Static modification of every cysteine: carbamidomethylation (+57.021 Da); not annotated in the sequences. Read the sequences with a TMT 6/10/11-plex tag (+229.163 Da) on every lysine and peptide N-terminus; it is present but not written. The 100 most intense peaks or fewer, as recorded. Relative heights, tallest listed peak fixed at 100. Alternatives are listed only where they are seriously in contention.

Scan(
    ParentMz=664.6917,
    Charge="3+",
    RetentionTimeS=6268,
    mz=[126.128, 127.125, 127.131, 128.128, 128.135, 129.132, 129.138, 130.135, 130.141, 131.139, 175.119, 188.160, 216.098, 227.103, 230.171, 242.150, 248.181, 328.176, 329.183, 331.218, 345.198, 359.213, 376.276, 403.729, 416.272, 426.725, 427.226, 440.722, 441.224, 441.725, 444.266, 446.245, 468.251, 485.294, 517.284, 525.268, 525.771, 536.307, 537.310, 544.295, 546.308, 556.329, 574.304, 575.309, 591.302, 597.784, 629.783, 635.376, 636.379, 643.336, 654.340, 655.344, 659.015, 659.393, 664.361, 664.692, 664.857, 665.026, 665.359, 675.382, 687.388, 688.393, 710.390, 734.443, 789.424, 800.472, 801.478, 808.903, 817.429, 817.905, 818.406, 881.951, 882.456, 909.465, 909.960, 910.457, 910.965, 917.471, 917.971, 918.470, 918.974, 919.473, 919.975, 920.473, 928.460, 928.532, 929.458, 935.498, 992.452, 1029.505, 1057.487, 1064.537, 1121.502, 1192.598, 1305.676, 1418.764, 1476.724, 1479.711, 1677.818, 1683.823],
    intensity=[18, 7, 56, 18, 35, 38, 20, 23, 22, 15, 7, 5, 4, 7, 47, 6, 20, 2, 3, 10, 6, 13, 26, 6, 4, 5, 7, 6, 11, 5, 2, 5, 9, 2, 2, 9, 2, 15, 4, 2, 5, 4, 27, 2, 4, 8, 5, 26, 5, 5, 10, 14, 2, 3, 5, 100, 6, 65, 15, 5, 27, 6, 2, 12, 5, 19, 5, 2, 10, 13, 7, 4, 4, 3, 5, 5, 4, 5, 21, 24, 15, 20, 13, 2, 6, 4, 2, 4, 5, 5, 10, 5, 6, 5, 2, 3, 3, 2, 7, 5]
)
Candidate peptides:
- ESQLLQEENCRK	0.99
Monoisotopic mass: 1991.0512 Da
Precursor error: +1.1 ppm
Matched intensity: 62%
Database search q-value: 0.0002
Measured neutral mass: 1991.053 Da
Order not shown by the fragments: N9-R11
Fragment ions: precursor(3+) 664.69; precursor(3+) iso1 665.03; reporter 127.13; tag ion 230.17; reporter 129.13; reporter 128.14; b3 574.30; b4 687.39; y1 376.28; reporter 130.14; reporter 130.14; reporter 129.14; b5 800.47; reporter 128.13; reporter 126.13; precursor(3+) iso2 665.36; reporter 131.14; b1 359.21; y11(2+) 817.43; a1 331.22; y5(2+) 468.25; reporter 127.13; y4(2+) 403.73; b4 iso1 688.39; y7 1192.60; a3 546.31; y4-NH3 789.42; b2 446.25; y3-NH3 675.38; b5 iso1 801.48; y6 1064.54; y5 935.50; b6 928.53; int(SQL) 329.18; y9 1418.76; a4 659.39; precursor-NH3(3+) 659.02; y8 1305.68; b11(2+) 808.90; b3 iso1 575.31

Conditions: Species: Homo sapiens. The sample was digested using trypsin. Peptides were fragmented with HCD and the spectra were recorded on Q Exactive.